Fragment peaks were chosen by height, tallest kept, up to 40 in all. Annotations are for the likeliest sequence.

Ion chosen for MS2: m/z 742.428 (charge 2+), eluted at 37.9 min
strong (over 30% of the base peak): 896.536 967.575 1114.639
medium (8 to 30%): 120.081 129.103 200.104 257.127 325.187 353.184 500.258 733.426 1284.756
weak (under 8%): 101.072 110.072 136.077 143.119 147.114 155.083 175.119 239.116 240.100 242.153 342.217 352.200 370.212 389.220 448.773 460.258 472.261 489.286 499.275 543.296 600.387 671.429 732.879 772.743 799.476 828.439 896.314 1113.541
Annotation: y1 +R = 175.119; y6 = 600.387; y7 +A = 671.429; y9 +GA = 799.476; y10 +P = 896.536; y10 2+ = 448.773; y11 +A = 967.575; y12 +F = 1114.639; y14 +GL = 1284.756; b2 +QA = 200.104; b3 +G = 257.127; b4 +L = 370.212; b3-H2O = 239.116; b3-NH3 = 240.100; b4-H2O = 352.200; b4-NH3 = 353.184; b5-H2O = 499.275; b5-NH3 = 500.258; a1 = 101.072; a4 = 342.217; precursor-H2O 2+ = 733.426; internal-PG = 155.083; internal-AGL = 242.153; internal-AGLF = 389.220; immonium F = 120.081
Top hit: QAGLFAPGAAALLAGR 99%
PTMs: none
Elemental formula: C67H110N20O18
Share of listed intensity explained: 79%
Backbone bonds with an ion: 9 of 15
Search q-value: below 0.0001
Source protein: Aldehyde ferredoxin oxidoreductase (C3Y92_15385, A0A4P6HMS6)

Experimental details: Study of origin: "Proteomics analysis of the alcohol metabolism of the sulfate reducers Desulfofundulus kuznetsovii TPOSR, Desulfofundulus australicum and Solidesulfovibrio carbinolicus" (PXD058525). Experimental condition: material: cells; genotype: wild type; treatment: electron donor: methanol; dose: 20 mM; medium: sulfate basal medium with cobalt and vitamin B12; time: mid-exponential phase. Proteins were subjected to digestion with trypsin. Fragment spectra were generated by HCD and measured on Orbitrap Exploris 480.